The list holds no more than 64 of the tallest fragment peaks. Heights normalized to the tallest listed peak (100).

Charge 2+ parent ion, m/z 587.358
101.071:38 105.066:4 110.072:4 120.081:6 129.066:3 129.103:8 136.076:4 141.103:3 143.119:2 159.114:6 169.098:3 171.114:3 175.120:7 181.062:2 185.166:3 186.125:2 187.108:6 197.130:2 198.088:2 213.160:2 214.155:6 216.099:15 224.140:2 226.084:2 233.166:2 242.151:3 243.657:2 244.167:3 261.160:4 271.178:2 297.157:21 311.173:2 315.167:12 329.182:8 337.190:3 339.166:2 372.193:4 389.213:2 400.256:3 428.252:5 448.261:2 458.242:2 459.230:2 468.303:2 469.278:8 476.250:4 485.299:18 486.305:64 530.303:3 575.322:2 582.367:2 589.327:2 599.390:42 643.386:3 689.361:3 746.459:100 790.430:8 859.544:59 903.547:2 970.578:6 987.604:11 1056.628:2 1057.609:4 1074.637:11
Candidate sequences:
1) VSQLFLPTLR [99%]
Mods: none; Formula: C55H92N14O14; Explained intensity: 85%; Bonds covered: 7 of 9; Neutral mass: 1172.701 Da; Residues the ladder does not order: P7-L9
Matched peaks: 101.071 [imm(Q)]; 120.081 [imm(F)]; 159.114 [a2]; 169.098 [b2-H2O]; 175.120 [y1]; 187.108 [b2]; 198.088 [internal SQ-H2O]; 214.155 [internal QL-CO]; 216.099 [internal SQ]; 233.166 [internal LF-CO]; 242.151 [internal QL]; 261.160 [internal LF]; 271.178 [y2-NH3]; 297.157 [b3-H2O]; 311.173 [internal SQL-H2O]; 315.167 [b3]; 329.182 [internal SQL]; 400.256 [a4]; 428.252 [b4]; 469.278 [y4-NH3]; 476.250 [internal SQLF]; 485.299 [y8-H2O²⁺]; 486.305 [y4]; 575.322 [b5]; 582.367 [y5-NH3]; 599.390 [y5]; 746.459 [y6]; 859.544 [y7]; 970.578 [y8-NH3]; 987.604 [y8]; 1056.628 [y9-H2O]; 1057.609 [y9-NH3]; 1074.637 [y9]

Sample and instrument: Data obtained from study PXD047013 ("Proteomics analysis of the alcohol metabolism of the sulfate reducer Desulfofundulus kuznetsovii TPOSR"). Taxonomy: Desulfofundulus sp. TPOSR. Recorded for this sample: strain: TPOSR (DSM 110707); genome: GCF_011393055.1; material: cells; treatment: lactate (20 mM) as electron donor; time: mid-exponential phase. Digested with trypsin. MS instrument: Orbitrap Exploris 480 | fragmentation: HCD.